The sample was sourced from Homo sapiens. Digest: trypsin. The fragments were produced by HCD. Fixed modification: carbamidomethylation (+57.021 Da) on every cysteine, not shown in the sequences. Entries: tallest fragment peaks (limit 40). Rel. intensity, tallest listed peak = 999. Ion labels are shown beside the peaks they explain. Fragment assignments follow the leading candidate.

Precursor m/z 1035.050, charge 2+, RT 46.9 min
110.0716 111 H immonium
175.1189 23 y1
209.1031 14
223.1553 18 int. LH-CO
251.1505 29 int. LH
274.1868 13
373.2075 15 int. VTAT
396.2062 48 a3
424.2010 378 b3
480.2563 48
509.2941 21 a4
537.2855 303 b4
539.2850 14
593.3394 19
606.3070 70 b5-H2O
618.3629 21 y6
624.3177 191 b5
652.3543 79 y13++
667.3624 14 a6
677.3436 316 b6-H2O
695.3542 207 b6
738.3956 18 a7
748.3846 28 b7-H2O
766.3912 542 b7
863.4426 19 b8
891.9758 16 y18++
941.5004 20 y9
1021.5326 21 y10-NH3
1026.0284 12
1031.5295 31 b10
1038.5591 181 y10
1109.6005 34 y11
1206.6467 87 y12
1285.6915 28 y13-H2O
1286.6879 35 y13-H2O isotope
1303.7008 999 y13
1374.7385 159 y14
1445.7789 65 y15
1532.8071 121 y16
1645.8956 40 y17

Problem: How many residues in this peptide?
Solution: Length: 20 residues.

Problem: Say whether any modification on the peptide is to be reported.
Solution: Yes, modified as follows: acetylation on the N-terminus.

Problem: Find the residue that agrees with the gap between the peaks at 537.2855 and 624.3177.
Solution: Peak-to-peak difference 87.0322; matches serine (S), residue mass 87.0320.

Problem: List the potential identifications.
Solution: [Acetyl]-MLHLSAAPPAPPPEVTATAR
Match confidence: very strong, 99%
Not ruled out: none in contention

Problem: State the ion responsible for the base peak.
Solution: m/z 1303.7008, ion y13, the last 13 residues (PPAPPPEVTATAR), charge 1+.

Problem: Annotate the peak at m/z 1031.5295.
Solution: The ion b10 gives the peak at m/z 1031.5295; it corresponds to the first 10 residues (MLHLSAAPPA), charge 1+.

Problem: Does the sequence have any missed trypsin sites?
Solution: It has none.

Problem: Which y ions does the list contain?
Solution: y1, y6, y9, y10, y11, y12, y13, y14, y15, y16, y17 and y18.